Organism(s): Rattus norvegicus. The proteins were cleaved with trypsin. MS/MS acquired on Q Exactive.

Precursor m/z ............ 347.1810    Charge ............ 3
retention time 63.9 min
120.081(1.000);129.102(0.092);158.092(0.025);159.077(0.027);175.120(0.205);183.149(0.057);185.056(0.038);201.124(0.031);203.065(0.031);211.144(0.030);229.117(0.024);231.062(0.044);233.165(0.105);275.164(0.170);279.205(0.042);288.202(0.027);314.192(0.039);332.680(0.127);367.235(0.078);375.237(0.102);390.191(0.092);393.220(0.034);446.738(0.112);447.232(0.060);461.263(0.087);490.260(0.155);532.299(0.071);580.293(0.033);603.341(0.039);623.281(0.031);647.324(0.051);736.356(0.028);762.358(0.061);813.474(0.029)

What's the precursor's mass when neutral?
By the relation M = (m/z − 1.00728) × 3, M is 1038.521 Da.

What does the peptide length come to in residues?
Number of residues: 8.

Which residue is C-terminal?
R, arginine.

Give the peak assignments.
y1 +R at 175.12; y4^2 +AFR at 275.16; y5^2 +D at 332.68; y6^2 +D at 390.19; y7^2 +L at 446.74; y1-NH3 at 158.09; y2-NH3 at 314.19; y3-NH3 at 461.26; y4-NH3 at 532.30; y5-NH3 at 647.32; y6-NH3 at 762.36; a2 at 233.17; int. LD-CO at 201.12; int. DD-CO at 203.07; int. LD at 229.12; int. DD at 231.06; imm F at 120.08

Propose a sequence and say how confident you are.
* FLDDAFRR [99%]

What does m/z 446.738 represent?
The peak at m/z 446.738 is assigned to y7^2, which represents the last 7 residues (LDDAFRR), charge 2+.

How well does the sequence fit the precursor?
Calculation gives m/z 347.1822, hence an error of -3.4 ppm.

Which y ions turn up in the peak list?
y1, y4, y5, y6 and y7.

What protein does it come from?
N-acetylglucosamine-6-sulfatase (Gns, Q32KJ5), residues 276 to 283; the same sequence is also encoded elsewhere (other genes: 1).